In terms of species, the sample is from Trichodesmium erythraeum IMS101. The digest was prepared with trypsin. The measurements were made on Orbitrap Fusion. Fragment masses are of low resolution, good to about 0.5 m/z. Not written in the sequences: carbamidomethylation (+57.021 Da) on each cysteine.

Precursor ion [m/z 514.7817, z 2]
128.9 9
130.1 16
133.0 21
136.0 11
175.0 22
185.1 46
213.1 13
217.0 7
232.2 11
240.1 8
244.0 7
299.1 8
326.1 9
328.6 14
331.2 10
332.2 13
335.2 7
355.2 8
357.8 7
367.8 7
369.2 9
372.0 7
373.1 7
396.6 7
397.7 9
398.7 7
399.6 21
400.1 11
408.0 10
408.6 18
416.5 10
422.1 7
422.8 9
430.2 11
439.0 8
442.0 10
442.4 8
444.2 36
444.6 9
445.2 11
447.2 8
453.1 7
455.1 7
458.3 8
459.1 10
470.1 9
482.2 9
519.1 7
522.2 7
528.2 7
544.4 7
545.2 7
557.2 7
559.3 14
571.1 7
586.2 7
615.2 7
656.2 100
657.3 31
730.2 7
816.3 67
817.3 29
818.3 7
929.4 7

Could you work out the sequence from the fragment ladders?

The precursor appears at m/z 514.7817 with charge 2+; its neutral mass is 1027.549 Da.

y ladder from the C-terminus, baseline water + proton = 19.018:
y1 175.0: +156.0 = R
y2 232.2: +57.2 = G
y3 331.2: +99.0 = V
y4 444.2: +113.0 = L/I
y5 559.3: +115.1 = D
y6 656.2: +96.9 = P
y7 816.3: +160.1 = C(+57.02)
y8 929.4: +113.1 = L/I
Last y -> MH+ (whole peptide): 99.2 = V

The b ladder begins at 1.007 (a proton) and is read from the N-terminus:
b2 213.1: +212.1 = a mass that would fit D + P, or L/I + V
b3 373.1: +160.0 = C(+57.02)
b4 470.1: +97.0 = P

Peptide matched to the spectrum: VICPDIVGR, computed mass 1027.548 Da. The mass differences alone cannot distinguish L from I.

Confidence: very strong, 99%
Explained peaks: {"y1+": 175.0, "y2+": 232.2, "y3+": 331.2, "y4+": 444.2, "y5+": 559.3, "y6+": 656.2, "y6++": 328.6, "y7+": 816.3, "y7++": 408.6, "y8+": 929.4, "b2+": 213.1, "b3+": 373.1, "b4+": 470.1, "b3-H2O+": 355.2, "b4-NH3+": 453.1, "a2+": 185.1, "a5+": 557.2, "y6+ M+1": 657.3, "y7+ M+1": 817.3}